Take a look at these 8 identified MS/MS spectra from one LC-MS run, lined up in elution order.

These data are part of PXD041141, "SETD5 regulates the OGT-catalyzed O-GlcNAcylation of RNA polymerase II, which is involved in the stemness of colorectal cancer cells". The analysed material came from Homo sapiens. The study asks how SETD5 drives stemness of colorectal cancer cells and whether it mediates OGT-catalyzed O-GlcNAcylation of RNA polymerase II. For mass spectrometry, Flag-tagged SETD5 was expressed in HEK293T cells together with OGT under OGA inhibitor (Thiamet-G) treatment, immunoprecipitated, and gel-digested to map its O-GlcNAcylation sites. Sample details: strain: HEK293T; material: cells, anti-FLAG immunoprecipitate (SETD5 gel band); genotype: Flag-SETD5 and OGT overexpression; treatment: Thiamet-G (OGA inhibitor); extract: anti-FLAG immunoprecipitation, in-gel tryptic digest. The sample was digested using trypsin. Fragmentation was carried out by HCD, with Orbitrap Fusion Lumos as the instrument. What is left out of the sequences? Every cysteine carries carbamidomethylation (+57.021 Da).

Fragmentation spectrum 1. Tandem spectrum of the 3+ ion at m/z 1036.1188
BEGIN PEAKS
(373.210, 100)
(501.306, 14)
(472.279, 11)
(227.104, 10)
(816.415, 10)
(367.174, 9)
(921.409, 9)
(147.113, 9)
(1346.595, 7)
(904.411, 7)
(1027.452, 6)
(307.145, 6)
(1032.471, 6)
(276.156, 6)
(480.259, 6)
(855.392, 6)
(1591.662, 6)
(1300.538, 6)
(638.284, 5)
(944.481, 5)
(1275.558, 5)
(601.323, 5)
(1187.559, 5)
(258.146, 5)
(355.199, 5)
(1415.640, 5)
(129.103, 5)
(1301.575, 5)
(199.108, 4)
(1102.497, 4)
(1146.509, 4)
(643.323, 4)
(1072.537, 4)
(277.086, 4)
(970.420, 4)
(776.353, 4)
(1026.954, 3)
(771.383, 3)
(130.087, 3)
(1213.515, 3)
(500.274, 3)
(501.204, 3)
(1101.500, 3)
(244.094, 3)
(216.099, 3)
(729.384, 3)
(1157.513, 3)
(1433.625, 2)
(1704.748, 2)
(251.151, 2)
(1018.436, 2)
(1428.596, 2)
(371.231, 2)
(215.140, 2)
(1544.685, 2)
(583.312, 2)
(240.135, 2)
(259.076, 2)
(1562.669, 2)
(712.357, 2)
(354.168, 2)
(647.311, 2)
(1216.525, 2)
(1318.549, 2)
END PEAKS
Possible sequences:
1. KELEM(ox)EQQNEASEENNDQQSQEVPEK (0.99)
Peak labels: y3 at 373.210 | y4 at 472.279 | int PE at 227.104 | y7 at 816.415 | y1 at 147.113 | b11 at 1346.595 | b7 at 904.411 | b8 at 1032.471 | y2 at 276.156 | b10++ at 638.284 | y8 at 944.481 | b10 at 1275.558 | y5 at 601.323 | y10 at 1187.559 | b2 at 258.146 | y3-H2O at 355.199 | y12 at 1415.640 | y1-H2O at 129.103 | int PE-CO at 199.108 | b9 at 1146.509 | y9 at 1072.537 | int EM(ox) at 277.086 | b6 at 776.353 | y1-NH3 at 130.087 | b4 at 500.274 | int NE at 244.094 | int QS at 216.099 | y6 at 729.384 | b12 at 1433.625 | b3 at 371.231 | y13 at 1544.685 | y5-H2O at 583.312 | b2-H2O at 240.135 | int EM(ox)-H2O at 259.076 | b13 at 1562.669 | y6-NH3 at 712.357 | b5 at 647.311

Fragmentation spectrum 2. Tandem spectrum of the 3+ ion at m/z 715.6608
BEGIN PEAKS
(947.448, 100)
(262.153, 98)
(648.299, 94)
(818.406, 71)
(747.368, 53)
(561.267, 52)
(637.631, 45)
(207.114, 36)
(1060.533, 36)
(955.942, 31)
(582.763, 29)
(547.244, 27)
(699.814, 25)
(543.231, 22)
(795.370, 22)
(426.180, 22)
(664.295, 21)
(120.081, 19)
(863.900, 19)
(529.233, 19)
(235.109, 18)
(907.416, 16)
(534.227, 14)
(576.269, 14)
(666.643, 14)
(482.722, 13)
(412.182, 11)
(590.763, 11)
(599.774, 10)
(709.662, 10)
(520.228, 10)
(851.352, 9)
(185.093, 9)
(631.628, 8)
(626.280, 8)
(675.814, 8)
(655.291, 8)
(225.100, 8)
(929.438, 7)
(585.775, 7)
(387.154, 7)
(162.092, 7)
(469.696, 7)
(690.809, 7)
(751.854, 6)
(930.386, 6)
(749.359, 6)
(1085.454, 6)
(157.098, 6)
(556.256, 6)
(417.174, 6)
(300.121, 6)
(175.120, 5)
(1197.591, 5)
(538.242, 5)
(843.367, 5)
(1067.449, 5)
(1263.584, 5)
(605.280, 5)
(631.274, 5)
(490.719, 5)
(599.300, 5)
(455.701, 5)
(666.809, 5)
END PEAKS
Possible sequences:
1. FSPSHSSMSHLEAVSPSDSR (0.99)
Peak labels: y9 at 947.448 | y2 at 262.153 | y6 at 648.299 | y8 at 818.406 | y7 at 747.368 | y5 at 561.267 | y18+++ at 637.631 | a2 at 207.114 | y10 at 1060.533 | y18++ at 955.942 | b13++ at 699.814 | b10++ at 543.231 | y15++ at 795.370 | b12++ at 664.295 | Imm-F at 120.081 | y16++ at 863.900 | b2 at 235.109 | y17++ at 907.416 | b10-H2O++ at 534.227 | y19+++ at 666.643 | b11-H2O++ at 590.763 | b11++ at 599.774 | prec-H2O+++ at 709.662 | int SP at 185.093 | b12-H2O++ at 655.291 | int SH at 225.100 | y9-H2O at 929.438 | int SPSD at 387.154 | b13-H2O++ at 690.809 | y14++ at 751.854 | b9-H2O at 930.386 | b10 at 1085.454 | int SP-CO at 157.098 | b5 at 556.256 | int PSD at 300.121 | y1 at 175.120 | y11 at 1197.591 | b5-H2O at 538.242 | b10-H2O at 1067.449 | y17+++ at 605.280 | y6-NH3 at 631.274 | y11++ at 599.300

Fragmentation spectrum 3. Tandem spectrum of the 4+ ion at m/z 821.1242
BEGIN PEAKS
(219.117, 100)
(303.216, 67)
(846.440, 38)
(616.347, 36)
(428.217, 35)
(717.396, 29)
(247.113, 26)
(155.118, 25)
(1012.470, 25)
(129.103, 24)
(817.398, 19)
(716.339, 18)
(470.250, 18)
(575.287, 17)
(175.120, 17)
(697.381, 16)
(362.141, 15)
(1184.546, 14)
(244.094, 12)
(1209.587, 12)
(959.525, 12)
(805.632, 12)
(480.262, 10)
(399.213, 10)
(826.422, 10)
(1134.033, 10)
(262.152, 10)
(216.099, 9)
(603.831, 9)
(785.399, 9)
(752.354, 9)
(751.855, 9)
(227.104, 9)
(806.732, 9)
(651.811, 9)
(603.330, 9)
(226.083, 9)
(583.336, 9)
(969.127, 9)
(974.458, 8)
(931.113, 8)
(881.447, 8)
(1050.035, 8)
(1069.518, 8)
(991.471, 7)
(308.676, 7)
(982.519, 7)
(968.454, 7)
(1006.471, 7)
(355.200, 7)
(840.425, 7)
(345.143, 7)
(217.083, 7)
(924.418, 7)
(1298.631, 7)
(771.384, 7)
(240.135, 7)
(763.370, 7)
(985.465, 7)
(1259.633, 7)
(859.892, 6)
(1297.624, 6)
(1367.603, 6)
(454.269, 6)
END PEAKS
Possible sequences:
1. M(ox)VDENCVGFDHTVKPVSDM(ox)ELETPTDKR (0.90)
Peak labels: a2 at 219.117 | y2 at 303.216 | y7 at 846.440 | y5 at 616.347 | y6 at 717.396 | b2 at 247.113 | y26+++ at 1012.470 | y14++ at 817.398 | y1 at 175.120 | b3 at 362.141 | int EN at 244.094 | y21++ at 1209.587 | y8 at 959.525 | y8++ at 480.262 | int EN-CO at 216.099 | y14-CH4SO++ at 785.399 | y21+++ at 806.732 | int EN-H2O at 226.083 | y24+++ at 931.113 | y15++ at 881.447 | y18++ at 1050.035 | y5++ at 308.676 | int TD at 217.083

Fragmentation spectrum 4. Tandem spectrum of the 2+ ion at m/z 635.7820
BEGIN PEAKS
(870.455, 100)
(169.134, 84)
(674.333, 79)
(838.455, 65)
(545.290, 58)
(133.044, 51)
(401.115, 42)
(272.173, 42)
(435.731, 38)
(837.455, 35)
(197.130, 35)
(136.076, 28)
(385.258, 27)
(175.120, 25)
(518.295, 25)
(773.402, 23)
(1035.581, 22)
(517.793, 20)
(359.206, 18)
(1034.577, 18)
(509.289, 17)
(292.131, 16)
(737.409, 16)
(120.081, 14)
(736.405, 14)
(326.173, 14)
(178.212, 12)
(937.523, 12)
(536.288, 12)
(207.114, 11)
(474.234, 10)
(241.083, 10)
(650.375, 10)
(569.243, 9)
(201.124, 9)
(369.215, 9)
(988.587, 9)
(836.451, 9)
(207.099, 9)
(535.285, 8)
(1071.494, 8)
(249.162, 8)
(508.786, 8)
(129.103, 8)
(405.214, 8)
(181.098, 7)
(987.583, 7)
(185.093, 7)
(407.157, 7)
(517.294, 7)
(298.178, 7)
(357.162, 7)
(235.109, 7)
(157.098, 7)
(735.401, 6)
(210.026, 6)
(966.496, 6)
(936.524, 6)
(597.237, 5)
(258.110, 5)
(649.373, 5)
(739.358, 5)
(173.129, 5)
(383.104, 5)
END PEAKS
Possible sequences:
1. (pyro)-QECPVECPLR (0.99)
Peak labels: y7 at 870.455 | y5 at 674.333 | y4 at 545.290 | Imm-C(cam) at 133.044 | b3 at 401.115 | y7++ at 435.731 | y3 at 385.258 | y1 at 175.120 | y6 at 773.402 | int PVE at 326.173 | b2 at 241.083 | a5 at 569.243 | int CPV at 357.162 | b5 at 597.237 | b3-H2O at 383.104

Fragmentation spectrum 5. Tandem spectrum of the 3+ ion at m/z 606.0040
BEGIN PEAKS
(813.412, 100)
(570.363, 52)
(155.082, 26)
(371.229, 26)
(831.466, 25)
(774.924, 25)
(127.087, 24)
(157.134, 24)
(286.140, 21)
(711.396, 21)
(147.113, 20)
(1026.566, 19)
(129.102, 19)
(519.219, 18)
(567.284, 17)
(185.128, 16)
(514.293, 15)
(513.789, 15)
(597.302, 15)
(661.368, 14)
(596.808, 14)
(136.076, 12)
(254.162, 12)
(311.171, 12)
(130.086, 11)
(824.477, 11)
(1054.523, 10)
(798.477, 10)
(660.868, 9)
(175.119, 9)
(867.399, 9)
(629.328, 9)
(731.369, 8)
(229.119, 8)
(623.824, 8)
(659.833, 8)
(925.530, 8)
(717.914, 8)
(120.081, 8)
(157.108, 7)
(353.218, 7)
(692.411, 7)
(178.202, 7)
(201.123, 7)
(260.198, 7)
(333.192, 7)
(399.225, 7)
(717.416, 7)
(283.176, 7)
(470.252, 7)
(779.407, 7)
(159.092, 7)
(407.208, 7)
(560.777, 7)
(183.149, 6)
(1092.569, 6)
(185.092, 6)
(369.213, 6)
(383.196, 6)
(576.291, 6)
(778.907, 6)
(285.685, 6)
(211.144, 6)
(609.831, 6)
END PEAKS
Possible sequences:
1. GPLDLHEQKDIPGGVLK (0.99)
Peak labels: y6 at 570.363 | b2 at 155.082 | y15++ at 831.466 | y14++ at 774.924 | a2 at 127.087 | y1 at 147.113 | y1-H2O at 129.102 | b10++ at 567.284 | y12++ isotope at 661.368 | int PGGV at 311.171 | y1-NH3 at 130.086 | y8 at 798.477 | y12++ at 660.868 | b11++ at 623.824 | y13++ isotope at 717.914 | y2 at 260.198 | y13++ at 717.416 | b15++ isotope at 779.407 | b4 at 383.196 | b15++ at 778.907 | y6++ at 285.685

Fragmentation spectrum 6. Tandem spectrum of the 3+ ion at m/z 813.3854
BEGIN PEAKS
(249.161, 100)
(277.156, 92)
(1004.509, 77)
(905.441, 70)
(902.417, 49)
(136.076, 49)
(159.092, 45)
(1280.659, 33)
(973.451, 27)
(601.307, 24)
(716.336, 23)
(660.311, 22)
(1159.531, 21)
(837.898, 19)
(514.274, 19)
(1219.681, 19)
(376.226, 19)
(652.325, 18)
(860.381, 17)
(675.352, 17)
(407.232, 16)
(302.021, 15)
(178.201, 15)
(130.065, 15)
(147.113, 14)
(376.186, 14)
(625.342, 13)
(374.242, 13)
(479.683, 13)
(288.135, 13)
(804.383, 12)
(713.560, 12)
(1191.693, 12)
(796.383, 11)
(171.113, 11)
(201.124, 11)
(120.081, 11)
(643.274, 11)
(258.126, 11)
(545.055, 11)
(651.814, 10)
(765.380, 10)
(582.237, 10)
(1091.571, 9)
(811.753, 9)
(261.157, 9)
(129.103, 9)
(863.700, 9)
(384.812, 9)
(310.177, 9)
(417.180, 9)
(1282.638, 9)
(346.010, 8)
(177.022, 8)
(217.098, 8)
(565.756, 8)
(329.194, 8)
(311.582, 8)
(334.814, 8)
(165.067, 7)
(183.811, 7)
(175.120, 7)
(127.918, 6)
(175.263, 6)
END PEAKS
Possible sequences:
1. FSALSSATPTSTQWAWDSGQGPR (0.90)
Peak labels: y8 at 902.417 | Imm-W at 159.092 | y9 at 973.451 | y6 at 601.307 | y7 at 716.336 | y10 at 1159.531 | y5 at 514.274 | b3-H2O at 288.135 | Imm-F at 120.081 | b8 at 765.380 | b2-H2O at 217.098 | y3 at 329.194 | y1 at 175.120

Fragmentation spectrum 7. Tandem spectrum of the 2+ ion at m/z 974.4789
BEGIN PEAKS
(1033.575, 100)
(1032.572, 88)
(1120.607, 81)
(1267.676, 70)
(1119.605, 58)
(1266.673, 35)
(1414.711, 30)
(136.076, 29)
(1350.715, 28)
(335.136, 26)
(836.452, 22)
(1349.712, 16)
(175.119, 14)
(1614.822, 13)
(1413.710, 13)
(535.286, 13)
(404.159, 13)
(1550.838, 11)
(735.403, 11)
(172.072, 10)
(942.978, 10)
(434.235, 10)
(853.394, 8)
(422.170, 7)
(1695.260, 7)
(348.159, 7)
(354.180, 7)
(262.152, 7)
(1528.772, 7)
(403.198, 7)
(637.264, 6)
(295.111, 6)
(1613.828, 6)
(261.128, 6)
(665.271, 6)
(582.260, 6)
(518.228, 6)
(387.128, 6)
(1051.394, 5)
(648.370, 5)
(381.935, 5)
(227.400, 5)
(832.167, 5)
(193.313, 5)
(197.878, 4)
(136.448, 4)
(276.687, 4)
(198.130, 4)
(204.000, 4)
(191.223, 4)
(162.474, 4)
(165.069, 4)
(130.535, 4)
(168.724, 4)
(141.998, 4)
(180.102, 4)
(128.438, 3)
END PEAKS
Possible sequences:
1. NGYSLM(ox)FSPVTSLTTASR (0.99)
Peak labels: y10 isotope at 1033.575 | y10 at 1032.572 | y11 isotope at 1120.607 | y11 at 1119.605 | y12 at 1266.673 | Imm-Y at 136.076 | b3 at 335.136 | y8 at 836.452 | y13-CH4SO at 1349.712 | y1 at 175.119 | y13 at 1413.710 | y5 at 535.286 | b4-H2O at 404.159 | y7 at 735.403 | b2 at 172.072 | y4 at 434.235 | b4 at 422.170 | int SLM(ox) at 348.159 | y2 at 262.152 | int M(ox)F at 295.111 | y15 at 1613.828 | int LM(ox) at 261.128 | b5-NH3 at 518.228 | y6 at 648.370

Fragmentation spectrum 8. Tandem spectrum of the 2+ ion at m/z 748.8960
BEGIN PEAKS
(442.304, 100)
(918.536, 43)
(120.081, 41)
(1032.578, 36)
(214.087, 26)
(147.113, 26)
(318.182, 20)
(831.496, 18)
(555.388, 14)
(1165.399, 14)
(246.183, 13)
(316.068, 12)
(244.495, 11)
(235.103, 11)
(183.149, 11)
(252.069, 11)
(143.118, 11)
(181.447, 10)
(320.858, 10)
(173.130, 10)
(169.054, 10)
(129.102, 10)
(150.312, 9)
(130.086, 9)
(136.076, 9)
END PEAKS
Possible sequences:
1. GLFM(ox)NSEFLPVVK (0.99)
Peak labels: y4 at 442.304 | y8 at 918.536 | Imm-F at 120.081 | y9 at 1032.578 | y1 at 147.113 | b3 at 318.182 | y7 at 831.496 | y5 at 555.388 | y2 at 246.183 | a2 at 143.118 | y1-H2O at 129.102 | y1-NH3 at 130.086